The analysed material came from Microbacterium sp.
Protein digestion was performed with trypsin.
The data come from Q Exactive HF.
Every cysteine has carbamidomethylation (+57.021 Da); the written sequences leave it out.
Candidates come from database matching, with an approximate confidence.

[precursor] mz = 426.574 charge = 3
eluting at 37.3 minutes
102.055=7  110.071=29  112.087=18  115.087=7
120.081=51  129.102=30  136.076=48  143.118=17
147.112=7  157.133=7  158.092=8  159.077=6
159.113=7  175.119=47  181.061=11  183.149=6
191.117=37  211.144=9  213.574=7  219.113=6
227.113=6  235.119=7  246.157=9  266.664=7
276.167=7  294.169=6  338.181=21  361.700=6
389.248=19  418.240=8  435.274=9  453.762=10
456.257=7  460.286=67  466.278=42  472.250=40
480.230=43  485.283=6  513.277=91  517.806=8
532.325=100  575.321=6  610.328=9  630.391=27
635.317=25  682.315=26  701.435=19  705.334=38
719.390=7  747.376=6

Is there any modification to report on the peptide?
No.

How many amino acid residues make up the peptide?
It has 12 residues.

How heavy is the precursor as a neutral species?
The neutral mass is 1276.700 Da, from (m/z − 1.00728) × 3.

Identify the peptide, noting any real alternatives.
RHEGPAGIALTR
Conf.: confident

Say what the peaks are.
y4: 460.29
y1: 175.12
b4: 480.23
b7: 705.33
immonium H: 110.07
y6: 630.39
y7: 701.44
y3: 389.25
immonium R-NH3: 112.09
y1-NH3: 158.09
immonium E: 102.06
y2: 276.17
b2: 294.17